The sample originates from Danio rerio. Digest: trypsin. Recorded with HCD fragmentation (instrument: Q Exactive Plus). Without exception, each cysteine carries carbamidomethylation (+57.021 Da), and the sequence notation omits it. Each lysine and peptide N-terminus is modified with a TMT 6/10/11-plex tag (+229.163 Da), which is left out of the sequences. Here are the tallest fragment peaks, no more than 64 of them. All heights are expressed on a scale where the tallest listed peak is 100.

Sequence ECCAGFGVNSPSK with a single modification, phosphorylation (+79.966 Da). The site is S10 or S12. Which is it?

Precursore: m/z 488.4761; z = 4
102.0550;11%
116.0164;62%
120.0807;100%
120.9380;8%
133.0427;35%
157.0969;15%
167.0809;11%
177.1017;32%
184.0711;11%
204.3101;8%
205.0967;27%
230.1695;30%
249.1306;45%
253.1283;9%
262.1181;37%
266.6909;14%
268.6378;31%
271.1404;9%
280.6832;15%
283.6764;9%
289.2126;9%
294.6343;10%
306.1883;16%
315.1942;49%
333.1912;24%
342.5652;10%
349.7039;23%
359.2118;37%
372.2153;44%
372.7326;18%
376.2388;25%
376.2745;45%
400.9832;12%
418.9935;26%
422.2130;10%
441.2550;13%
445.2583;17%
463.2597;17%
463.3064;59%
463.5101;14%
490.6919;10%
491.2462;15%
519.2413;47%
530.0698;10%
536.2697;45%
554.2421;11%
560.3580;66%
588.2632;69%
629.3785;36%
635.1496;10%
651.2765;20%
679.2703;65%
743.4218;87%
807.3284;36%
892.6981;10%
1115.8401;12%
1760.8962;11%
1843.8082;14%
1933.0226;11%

y3++ at 280.6832, y2 at 463.3064 and y3 at 560.3580 can be matched with the modification on S10, but not with it on S12. Modified at S10: ECCAGFGVNS[+79.9663]PSK.

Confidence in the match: confident, 99%
Fragment annotation: [(376.2745, "y1"), (463.3064, "y2"), (560.3580, "y3"), (280.6832, "y3++"), (359.2118, "b1"), (519.2413, "b2"), (679.2703, "b3"), (807.3284, "b5"), (629.3785, "y4-H3PO4"), (315.1942, "y4-H3PO4++"), (743.4218, "y5-H3PO4"), (372.2153, "y5-H3PO4++"), (491.2462, "a2"), (651.2765, "a3"), (157.0969, "internal GV"), (177.1017, "internal GF-CO"), (205.0967, "internal GF"), (262.1181, "internal GFG"), (271.1404, "internal GVN"), (102.0550, "immonium E"), (120.0807, "immonium F"), (133.0427, "immonium C(cam)"), (230.1695, "cleaved tag")]